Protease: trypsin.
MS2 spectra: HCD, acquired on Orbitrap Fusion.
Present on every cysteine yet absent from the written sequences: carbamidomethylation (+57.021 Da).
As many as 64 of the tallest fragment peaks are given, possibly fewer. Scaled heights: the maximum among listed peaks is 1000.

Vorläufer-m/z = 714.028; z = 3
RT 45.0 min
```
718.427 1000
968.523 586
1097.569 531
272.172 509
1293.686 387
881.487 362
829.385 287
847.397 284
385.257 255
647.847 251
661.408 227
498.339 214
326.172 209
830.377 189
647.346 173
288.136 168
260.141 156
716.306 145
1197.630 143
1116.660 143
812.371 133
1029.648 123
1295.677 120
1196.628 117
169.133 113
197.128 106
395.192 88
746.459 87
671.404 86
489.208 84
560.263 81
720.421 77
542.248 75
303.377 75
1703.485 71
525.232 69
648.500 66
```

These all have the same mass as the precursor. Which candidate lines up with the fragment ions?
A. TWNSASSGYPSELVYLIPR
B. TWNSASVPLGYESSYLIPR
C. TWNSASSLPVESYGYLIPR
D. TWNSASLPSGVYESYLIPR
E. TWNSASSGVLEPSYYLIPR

Answer: C, TWNSASSLPVESYGYLIPR. Match counts for b and y ions: 6 for A, 6 for B, 14 for C, 7 for D and 6 for E.

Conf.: 99%
What each peak is: 169.133 PV-CO internal, 197.128 PV internal, 260.141 a2, 272.172 y2, 288.136 b2, 326.172 PVE internal, 385.257 y3, 489.208 b4, 498.339 y4, 647.346 y11²⁺, 647.847 y11²⁺ 13C, 661.408 y5, 716.306 b7-H2O, 718.427 y6, 829.385 b8-H2O, 830.377 b8-NH3, 847.397 b8, 881.487 y7, 968.523 y8, 1097.569 y9, 1196.628 y10, 1197.630 y10 13C, 1293.686 y11